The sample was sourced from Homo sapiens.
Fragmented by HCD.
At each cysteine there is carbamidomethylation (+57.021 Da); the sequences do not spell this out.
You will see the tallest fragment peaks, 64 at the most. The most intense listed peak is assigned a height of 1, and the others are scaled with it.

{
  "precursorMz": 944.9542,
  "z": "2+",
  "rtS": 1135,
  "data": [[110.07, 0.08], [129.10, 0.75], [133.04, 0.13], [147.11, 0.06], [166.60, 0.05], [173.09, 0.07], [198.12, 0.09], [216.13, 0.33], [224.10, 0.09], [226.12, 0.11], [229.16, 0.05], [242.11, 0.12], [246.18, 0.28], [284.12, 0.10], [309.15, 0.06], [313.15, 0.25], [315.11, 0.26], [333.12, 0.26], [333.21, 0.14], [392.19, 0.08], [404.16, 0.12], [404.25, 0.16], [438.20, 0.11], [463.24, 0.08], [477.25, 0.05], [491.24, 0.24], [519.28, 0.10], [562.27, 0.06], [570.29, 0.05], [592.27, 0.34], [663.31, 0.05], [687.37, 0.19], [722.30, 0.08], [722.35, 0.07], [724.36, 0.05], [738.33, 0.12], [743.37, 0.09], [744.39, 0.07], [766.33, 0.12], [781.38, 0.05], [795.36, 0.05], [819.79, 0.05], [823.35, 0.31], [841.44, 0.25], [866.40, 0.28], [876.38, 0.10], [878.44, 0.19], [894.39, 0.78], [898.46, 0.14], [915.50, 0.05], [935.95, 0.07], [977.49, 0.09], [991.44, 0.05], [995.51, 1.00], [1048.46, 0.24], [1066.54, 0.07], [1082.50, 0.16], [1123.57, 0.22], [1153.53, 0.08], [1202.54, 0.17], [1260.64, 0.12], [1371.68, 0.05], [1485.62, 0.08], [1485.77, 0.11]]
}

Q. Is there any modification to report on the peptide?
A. No, none to report.

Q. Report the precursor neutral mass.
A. Take the m/z, subtract 1.00728, multiply what remains by 2, and you get 1887.894 Da.

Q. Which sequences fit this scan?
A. ATCAPQHGAPGPGPADASKV
ID confidence: almost certain

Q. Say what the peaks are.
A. Imm-H (110.07); Imm-C(cam) (133.04); b2 (173.09); internal PQ-CO (198.12); internal SK (216.13); internal PQ (226.12); y2-NH3 (229.16); y2 (246.18); internal PAD (284.12); internal PGPG (309.15); b3-H2O (315.11); b3 (333.12); y3 (333.21); b4 (404.16); y4 (404.25); internal PGPAD (438.20); internal PGPGPA (477.25); internal PQHGA (491.24); y5 (519.28); internal PADASK (570.29); y7 (687.37); a7 (738.33); y16++ (743.37); y8 (744.39); b7 (766.33); a8 (795.36); b8 (823.35); y9 (841.44); a9 (866.40); b9-H2O (876.38); b9 (894.39); y10 (898.46); precursor-H2O++ (935.95); b10 (991.44); y11 (995.51); b11 (1048.46); y12 (1066.54); y13 (1123.57); b13 (1202.54); y14 (1260.64); y15-NH3 (1371.68)